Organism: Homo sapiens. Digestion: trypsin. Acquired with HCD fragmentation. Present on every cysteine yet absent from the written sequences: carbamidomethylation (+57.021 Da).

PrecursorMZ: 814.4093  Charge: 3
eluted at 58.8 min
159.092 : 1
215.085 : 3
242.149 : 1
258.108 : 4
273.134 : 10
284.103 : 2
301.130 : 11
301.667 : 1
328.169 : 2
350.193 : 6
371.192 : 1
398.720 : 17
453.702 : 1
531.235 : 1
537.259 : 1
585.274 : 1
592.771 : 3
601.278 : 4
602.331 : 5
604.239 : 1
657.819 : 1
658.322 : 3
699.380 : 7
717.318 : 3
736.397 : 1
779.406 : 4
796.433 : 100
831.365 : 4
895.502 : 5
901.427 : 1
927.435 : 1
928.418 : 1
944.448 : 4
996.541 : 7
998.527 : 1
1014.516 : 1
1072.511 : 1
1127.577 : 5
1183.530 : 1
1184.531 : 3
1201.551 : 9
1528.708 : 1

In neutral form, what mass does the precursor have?
Result 2440.206 Da; calc: (m/z − 1.00728) × 3.

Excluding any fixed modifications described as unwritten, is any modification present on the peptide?
The answer is no.

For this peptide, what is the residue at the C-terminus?
Arginine [R].

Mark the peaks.
y6 = 602.331; y6^2+ = 301.667; y7 +P = 699.380; y7^2+ = 350.193; y8 +P = 796.433; y8^2+ = 398.720; y9 +V = 895.502; y10 +T = 996.541; b2 +NW = 301.130; b5 +STD = 604.239; b6 +L = 717.318; b7 +N = 831.365; b8 +I = 944.448; b9 +Q = 1072.511; b10 +E = 1201.551; y8-NH3 = 779.406; b2-NH3 = 284.103; b10-H2O = 1183.530; b10-NH3 = 1184.531; b13-H2O = 1528.708; a2 = 273.134; int. IQ = 242.149; int. QE = 258.108; int. IQE = 371.192; immonium W = 159.092

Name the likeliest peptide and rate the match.
NWSTDLNIQEIMTVPPPSVSGR
Estimated probability: 0.99

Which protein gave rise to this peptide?
TraB domain-containing protein (TRABD, Q9H4I3), residues 307 to 328.

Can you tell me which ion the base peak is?
The peak at m/z 796.433 comes from y8, that is, the last 8 residues (PPPSVSGR), charge 1+.

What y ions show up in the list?
y6, y7, y8, y9 and y10.